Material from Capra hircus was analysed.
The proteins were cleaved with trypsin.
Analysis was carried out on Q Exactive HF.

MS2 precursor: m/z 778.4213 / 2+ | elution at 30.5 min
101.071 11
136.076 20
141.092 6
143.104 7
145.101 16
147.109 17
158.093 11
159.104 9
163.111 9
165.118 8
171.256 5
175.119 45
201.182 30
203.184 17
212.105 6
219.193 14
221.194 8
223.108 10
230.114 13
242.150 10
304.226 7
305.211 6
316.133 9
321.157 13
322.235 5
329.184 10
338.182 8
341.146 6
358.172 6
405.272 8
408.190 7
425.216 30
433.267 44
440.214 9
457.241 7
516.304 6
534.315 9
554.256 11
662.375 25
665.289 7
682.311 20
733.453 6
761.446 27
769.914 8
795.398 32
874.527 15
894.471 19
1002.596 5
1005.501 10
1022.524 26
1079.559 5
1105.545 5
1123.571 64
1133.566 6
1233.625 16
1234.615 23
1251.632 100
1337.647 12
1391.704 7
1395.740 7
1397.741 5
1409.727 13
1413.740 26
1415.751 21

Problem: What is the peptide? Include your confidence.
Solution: (itraq8)-QTQVLQESYR
Confidence: 0.99
Runners-up: none

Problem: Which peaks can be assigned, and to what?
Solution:
101.071	immonium Q
136.076	immonium Y
158.093	y1-NH3
175.119	y1
230.114	TQ internal
242.150	LQ internal
305.211	cleaved tag
321.157	y2-NH3
329.184	TQV internal
338.182	y2
405.272	a1
408.190	y3-NH3
425.216	y3
433.267	b1
516.304	b2-H2O
534.315	b2
554.256	y4
662.375	b3
665.289	y5-NH3
682.311	y5
733.453	a4
761.446	b4
769.914	parent-NH3 2+
795.398	y6
874.527	b5
894.471	y7
1002.596	b6
1005.501	y8-NH3
1022.524	y8
1123.571	y9

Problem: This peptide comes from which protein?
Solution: AIG1-type G domain-containing protein (LOC102170866, A0A452EH55), residues 228 to 237.

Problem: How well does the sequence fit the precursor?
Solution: Since the calculated m/z is 778.4227, the error works out to -1.8 ppm.

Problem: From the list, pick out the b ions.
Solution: b1, b2, b3, b4, b5 and b6.